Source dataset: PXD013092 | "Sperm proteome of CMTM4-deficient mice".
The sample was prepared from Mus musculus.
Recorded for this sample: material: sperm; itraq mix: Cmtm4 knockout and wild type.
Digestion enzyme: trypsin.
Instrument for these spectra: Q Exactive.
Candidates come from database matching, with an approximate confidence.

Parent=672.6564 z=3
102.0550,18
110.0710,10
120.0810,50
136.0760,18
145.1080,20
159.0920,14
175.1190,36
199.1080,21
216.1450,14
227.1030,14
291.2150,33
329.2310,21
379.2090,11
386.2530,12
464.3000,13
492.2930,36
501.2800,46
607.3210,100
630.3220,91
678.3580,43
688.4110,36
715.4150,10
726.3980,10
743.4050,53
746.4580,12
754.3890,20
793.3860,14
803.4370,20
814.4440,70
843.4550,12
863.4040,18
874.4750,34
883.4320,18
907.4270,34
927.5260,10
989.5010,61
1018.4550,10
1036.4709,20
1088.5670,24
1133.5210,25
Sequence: (+144.10)-ALYDFEPENDGELGFR
Reliability: almost certain, 99%
Other possibilities: none
Modified residues: an iTRAQ 4-plex tag on the N-terminus | Chemical formula: C88[13C]3H130N21[15N]O30 | Mass error: +3.9 ppm | Share of listed intensity explained: 50% | Bond coverage: 12 of 15 | Protein match: Endophilin-A2 (Sh3gl1, Q62419) | Order taken from the database: G11-L13, G14-F15
Ions assigned: 175.1190 (y1), 379.2090 (y3), 678.3580 (y6), 793.3860 (y7), 907.4270 (y8), 1036.4709 (y9), 1133.5210 (y10), 216.1450 (b1), 329.2310 (b2), 492.2930 (b3), 607.3210 (b4), 754.3890 (b5), 883.4320 (b6), 1018.4550 (y9-H2O), 464.3000 (a3), 726.3980 (a5), 199.1080 (internal-EP-CO), 227.1030 (internal-EP), 102.0550 (E immonium), 120.0810 (F immonium), 136.0760 (Y immonium), 145.1080 (intact tag)